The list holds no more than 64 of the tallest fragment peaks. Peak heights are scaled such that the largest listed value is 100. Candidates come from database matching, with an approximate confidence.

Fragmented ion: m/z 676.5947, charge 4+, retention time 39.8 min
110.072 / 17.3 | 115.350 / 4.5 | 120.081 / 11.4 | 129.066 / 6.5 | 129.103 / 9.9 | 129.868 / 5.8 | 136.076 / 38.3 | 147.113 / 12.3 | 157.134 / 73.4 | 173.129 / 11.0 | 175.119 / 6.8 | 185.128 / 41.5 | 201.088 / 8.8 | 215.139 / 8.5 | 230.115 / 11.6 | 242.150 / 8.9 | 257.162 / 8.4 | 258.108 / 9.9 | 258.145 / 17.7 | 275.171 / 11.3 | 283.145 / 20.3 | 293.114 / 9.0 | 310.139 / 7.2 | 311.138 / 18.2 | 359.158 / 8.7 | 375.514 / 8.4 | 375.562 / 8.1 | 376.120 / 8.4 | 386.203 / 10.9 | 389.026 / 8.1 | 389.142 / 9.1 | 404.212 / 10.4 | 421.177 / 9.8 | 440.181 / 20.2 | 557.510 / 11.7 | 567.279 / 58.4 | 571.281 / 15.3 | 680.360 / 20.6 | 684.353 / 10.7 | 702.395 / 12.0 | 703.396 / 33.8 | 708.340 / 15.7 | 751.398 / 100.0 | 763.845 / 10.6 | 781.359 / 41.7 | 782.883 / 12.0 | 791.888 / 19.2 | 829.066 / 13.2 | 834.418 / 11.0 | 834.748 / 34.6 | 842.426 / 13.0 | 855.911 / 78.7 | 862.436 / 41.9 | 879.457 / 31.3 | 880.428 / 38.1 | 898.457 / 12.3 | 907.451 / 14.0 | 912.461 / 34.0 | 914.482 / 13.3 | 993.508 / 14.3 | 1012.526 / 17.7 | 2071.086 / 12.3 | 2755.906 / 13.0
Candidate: ALEEQHSLLHAHSEQLQALYEQK with an M+1 precursor (90%)
PTMs: none | Chemical formula: C118H184N34O39 | Monoisotopic mass: 2701.3460 Da | Share of listed intensity explained: 58% | Protein: Thioredoxin domain-containing protein 11 (TXNDC11, Q6PKC3) | Species: Homo sapiens
Fragment assignments:
110.072 / 17.3 [Imm-H] | 115.350 / 4.5 [unassigned] | 120.081 / 11.4 [unassigned] | 129.066 / 6.5 [unassigned] | 129.103 / 9.9 [y1-H2O] | 129.868 / 5.8 [unassigned] | 136.076 / 38.3 [Imm-Y] | 147.113 / 12.3 [y1] | 157.134 / 73.4 [a2] | 173.129 / 11.0 [unassigned] | 175.119 / 6.8 [unassigned] | 185.128 / 41.5 [b2] | 201.088 / 8.8 [unassigned] | 215.139 / 8.5 [unassigned] | 230.115 / 11.6 [int(EQ-CO)] | 242.150 / 8.9 [int(QL)] | 257.162 / 8.4 [y2-H2O] | 258.108 / 9.9 [int(EQ)] | 258.145 / 17.7 [y2-NH3] | 275.171 / 11.3 [y2] | 283.145 / 20.3 [unassigned] | 293.114 / 9.0 [int(YE)] | 310.139 / 7.2 [unassigned] | 311.138 / 18.2 [unassigned] | 359.158 / 8.7 [unassigned] | 375.514 / 8.4 [unassigned] | 375.562 / 8.1 [unassigned] | 376.120 / 8.4 [unassigned] | 386.203 / 10.9 [y3-H2O] | 389.026 / 8.1 [unassigned] | 389.142 / 9.1 [unassigned] | 404.212 / 10.4 [y3] | 421.177 / 9.8 [unassigned] | 440.181 / 20.2 [unassigned] | 557.510 / 11.7 [unassigned] | 567.279 / 58.4 [y4] | 571.281 / 15.3 [b5] | 680.360 / 20.6 [y5] | 684.353 / 10.7 [unassigned] | 702.395 / 12.0 [unassigned] | 703.396 / 33.8 [unassigned] | 708.340 / 15.7 [b6] | 751.398 / 100.0 [y6] | 763.845 / 10.6 [unassigned] | 781.359 / 41.7 [unassigned] | 782.883 / 12.0 [b14-H2O^2] | 791.888 / 19.2 [b14^2] | 829.066 / 13.2 [unassigned] | 834.418 / 11.0 [unassigned] | 834.748 / 34.6 [unassigned] | 842.426 / 13.0 [unassigned] | 855.911 / 78.7 [b15^2] | 862.436 / 41.9 [y7-NH3] | 879.457 / 31.3 [y7] | 880.428 / 38.1 [unassigned] | 898.457 / 12.3 [unassigned] | 907.451 / 14.0 [unassigned] | 912.461 / 34.0 [b16^2] | 914.482 / 13.3 [unassigned] | 993.508 / 14.3 [unassigned] | 1012.526 / 17.7 [unassigned] | 2071.086 / 12.3 [unassigned] | 2755.906 / 13.0 [unassigned]

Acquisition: The analysed material came from Homo sapiens. The digesting enzyme was trypsin. MS2 fragmentation method: HCD.